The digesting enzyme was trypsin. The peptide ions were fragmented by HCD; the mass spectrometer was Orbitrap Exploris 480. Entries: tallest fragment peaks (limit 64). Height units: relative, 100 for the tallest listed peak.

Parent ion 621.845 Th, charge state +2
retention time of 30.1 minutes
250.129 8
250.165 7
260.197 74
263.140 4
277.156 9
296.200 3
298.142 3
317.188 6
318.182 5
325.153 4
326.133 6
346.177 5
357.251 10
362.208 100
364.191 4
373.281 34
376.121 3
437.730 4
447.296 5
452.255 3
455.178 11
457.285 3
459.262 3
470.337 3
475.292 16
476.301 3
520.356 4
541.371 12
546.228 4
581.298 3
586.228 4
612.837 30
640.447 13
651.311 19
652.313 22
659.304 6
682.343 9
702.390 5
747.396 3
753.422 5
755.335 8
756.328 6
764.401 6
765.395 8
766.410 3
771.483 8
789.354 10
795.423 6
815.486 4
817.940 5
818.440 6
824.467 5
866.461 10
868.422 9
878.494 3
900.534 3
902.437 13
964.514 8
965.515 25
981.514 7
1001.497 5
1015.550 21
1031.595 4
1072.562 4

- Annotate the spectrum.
  * 357.251 = y3 +LPK
* 470.337 = y4 +L
* 541.371 = y5 +A
* 640.447 = y6 +V
* 771.483 = y7 +M
* 900.534 = y8 +E
* 1015.550 = y9 +D
* 325.153 = b3-H2O
* 326.133 = b3-NH3
* 455.178 = b4-NH3
* 586.228 = b5-NH3
* 755.335 = b7-H2O
* 756.328 = b7-NH3
* 868.422 = b8-H2O
* 981.514 = b9-H2O
* 612.837 = prec-H2O++
* 376.121 = DEM internal

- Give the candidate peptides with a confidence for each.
  QVDEMVALLPK
Confidence in the match: strong, 90%

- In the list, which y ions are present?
  y3, y4, y5, y6, y7, y8 and y9.

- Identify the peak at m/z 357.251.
  m/z 357.251 corresponds to y3, i.e. the last 3 residues (LPK), charge 1+.

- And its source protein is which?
  Agmatinase (MXAN_4431, Q1D421), residues 250 to 260.